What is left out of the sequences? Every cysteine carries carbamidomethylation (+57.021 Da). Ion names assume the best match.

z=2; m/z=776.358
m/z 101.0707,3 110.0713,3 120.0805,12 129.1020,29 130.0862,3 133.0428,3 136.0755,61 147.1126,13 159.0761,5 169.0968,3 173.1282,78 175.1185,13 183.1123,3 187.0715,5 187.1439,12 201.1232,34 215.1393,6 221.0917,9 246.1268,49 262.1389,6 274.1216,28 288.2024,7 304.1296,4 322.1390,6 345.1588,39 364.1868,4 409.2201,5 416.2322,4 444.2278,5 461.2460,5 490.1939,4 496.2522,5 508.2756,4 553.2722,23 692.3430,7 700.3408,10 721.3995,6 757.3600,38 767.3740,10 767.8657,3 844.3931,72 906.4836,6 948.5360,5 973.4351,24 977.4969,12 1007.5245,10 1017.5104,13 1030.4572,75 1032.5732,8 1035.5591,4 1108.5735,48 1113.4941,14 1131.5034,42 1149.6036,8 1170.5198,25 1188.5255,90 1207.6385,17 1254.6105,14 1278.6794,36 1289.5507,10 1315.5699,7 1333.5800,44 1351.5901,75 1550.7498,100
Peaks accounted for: immonium F 120.0805, immonium Y 136.0755, internal GT 159.0761, a2 173.1282, y1 175.1185, b2-H2O 183.1123, internal GE 187.0715, b2 201.1232, internal YG 221.0917, internal YGT-H2O 304.1296, internal YGT 322.1390, b3 364.1868, y3 409.2201, y4 496.2522, y5 553.2722, y6 700.3408, y7 757.3600, y8 844.3931, y9 973.4351, y10 1030.4572, y11-H2O 1113.4941, y11 1131.5034, y12-H2O 1170.5198, y12 1188.5255, y13-H2O 1333.5800, y13 1351.5901
Sequence: SLYGTGESGFGSFSR (99%)
Modified residues: none; Monoisotopic mass: 1550.7001 Da; Share of listed intensity explained: 59%; Cleavages seen: 12 of 14; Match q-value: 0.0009; Measured neutral mass: 1550.701 Da; Order not shown by the fragments: S1-L2, F13-S14

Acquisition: The biological material was derived from Nicotiana benthamiana. Sample details: material: leaf nuclear fractions and isolated Cajal bodies; extract: fluorescence-activated sorted nuclei and particles, crosslink reversed; method: label-free, Orbitrap Exploris 480, top20 HCD; pooled peak list. Digestion protease: trypsin. Fragment peaks have been charge-reduced to 1+ wherever their charge could be determined.